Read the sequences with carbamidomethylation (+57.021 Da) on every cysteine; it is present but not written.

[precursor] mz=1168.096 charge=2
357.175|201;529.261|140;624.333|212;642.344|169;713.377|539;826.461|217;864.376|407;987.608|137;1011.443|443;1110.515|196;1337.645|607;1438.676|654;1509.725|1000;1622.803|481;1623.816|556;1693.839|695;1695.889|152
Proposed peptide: ATLQDIAIATGGIVFGDEADMVK
Confidence: strong
PTMs: none; Molecular formula: C102H167N25O35S; Intensity explained: 96%; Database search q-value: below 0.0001; Residues the ladder does not order: A1-D5, G11-I13, G16-K23
Peak labels: [(864.376, "y8"), (1011.443, "y9 +F"), (1110.515, "y10 +V"), (1337.645, "y13 +GGI"), (1438.676, "y14 +T"), (1509.725, "y15 +A"), (1622.803, "y16 +I"), (1693.839, "y17 +A"), (529.261, "b5"), (642.344, "b6 +I"), (713.377, "b7 +A"), (826.461, "b8 +I"), (624.333, "b6-H2O"), (357.175, "LQD internal"), (1623.816, "y16 13C")]

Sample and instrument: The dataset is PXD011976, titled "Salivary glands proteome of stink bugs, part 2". Taxonomy: Nezara viridula. Salivary gland proteomes of two phytophagous stink bugs, the invasive brown marmorated stink bug and the native southern green stink bug, were characterised by LC-MS/MS to compare salivary protein functions relevant to plant-insect interactions. This part of the dataset holds the southern green stink bug sample. The sample: material: salivary glands; sex and stage: mature female; extract: soluble protein extract, trypsin digest. The peptides result from digestion with trypsin. Source instrument: Q Exactive Plus.